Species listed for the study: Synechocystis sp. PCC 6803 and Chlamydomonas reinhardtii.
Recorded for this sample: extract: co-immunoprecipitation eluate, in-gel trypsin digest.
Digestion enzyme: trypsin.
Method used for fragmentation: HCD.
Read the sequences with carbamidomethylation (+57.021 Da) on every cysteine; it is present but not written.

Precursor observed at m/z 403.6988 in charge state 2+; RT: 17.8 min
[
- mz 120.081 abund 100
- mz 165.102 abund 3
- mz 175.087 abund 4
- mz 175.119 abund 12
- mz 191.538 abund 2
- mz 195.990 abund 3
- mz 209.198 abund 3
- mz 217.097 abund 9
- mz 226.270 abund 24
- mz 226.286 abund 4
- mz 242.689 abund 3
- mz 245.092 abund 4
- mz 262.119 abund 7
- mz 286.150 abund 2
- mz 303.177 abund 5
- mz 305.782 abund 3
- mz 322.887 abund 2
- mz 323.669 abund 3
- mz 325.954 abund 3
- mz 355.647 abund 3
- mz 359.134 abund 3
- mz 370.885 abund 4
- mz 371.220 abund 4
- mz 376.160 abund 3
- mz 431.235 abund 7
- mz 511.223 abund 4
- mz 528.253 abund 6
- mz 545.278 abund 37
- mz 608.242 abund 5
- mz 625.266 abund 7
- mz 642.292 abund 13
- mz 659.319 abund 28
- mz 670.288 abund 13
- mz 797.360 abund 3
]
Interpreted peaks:
y1 +R: 175.119
y3 +AG: 303.177
y6 +GNA: 545.278
y7 +N: 659.319
b2 +FN: 262.119
y3-NH3: 286.150
y6-NH3: 528.253
y7-NH3: 642.292
b2-NH3: 245.092
immonium F: 120.081
Peptide call: FNGNAAGR
Confidence: likely, 65%
Other candidates: FNNGAAGR (unlikely, 30%)
The order of two neighbouring residues is in doubt.
Neutral mass: 805.383 Da